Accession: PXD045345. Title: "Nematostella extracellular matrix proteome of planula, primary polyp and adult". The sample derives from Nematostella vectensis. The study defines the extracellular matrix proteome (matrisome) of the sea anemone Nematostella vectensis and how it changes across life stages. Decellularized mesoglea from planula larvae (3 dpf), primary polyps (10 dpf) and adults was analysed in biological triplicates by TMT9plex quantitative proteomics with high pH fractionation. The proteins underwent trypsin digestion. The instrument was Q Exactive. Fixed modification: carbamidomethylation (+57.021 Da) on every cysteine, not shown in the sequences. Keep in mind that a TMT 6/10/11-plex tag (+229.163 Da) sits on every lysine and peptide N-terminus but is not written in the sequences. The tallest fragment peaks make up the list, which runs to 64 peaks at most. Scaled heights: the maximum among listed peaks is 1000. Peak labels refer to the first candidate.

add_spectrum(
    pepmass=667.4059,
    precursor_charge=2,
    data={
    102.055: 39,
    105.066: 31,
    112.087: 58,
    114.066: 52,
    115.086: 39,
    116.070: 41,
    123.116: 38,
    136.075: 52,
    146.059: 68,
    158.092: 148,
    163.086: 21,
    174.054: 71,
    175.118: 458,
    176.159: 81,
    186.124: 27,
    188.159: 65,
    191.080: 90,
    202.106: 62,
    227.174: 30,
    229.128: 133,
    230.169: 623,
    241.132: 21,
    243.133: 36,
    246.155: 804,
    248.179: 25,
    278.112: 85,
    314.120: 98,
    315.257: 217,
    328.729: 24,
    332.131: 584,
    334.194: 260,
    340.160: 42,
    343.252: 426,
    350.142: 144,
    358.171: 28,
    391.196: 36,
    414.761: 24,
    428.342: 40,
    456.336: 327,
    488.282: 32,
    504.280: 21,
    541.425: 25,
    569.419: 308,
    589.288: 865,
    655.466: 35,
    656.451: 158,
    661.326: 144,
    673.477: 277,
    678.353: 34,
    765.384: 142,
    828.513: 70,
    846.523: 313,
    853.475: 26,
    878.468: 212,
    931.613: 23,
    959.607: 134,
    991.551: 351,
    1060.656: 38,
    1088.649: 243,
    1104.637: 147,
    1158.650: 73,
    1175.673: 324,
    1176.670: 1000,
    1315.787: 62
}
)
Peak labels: y1 +R 175.118 | y2 +A 246.155 | y4 +LE 488.282 | y5 +W[Trp->Kynurenin] 678.353 | y6 +S 765.384 | y7 +L 878.468 | y8 +L 991.551 | b1 +L 343.252 | b2 +L 456.336 | b3 +L 569.419 | b4 +S 656.451 | b5 +W[Trp->Kynurenin] 846.523 | b6 +L 959.607 | b7 +E 1088.649 | y1-17 158.092 | y2-17 229.128 | y3-17 358.171 | y5-17 661.326 | b5-18 828.513 | a1 315.257 | a2 428.342 | a3 541.425 | a6 931.613 | a7 1060.656 | internal LL 227.174 | internal LE 243.133 | internal SW[Trp->Kynurenin] 278.112 | internal LSW[Trp->Kynurenin] 391.196 | internal LLSW[Trp->Kynurenin] 504.280 | imm. E 102.055 | imm. R-17 112.087 | intact tag 230.169
Suggested sequence: LLLSW[Trp->Kynurenin]LEAR
Posterior probability: 90%
Modifications: oxidation to kynurenine on W5
Precursor error: +0.3 ppm
Share of listed intensity explained: 55%
Cleavages seen: 8 of 8
From protein: Clathrin heavy chain (NEMVEDRAFT_v1g163153, A7RVC0)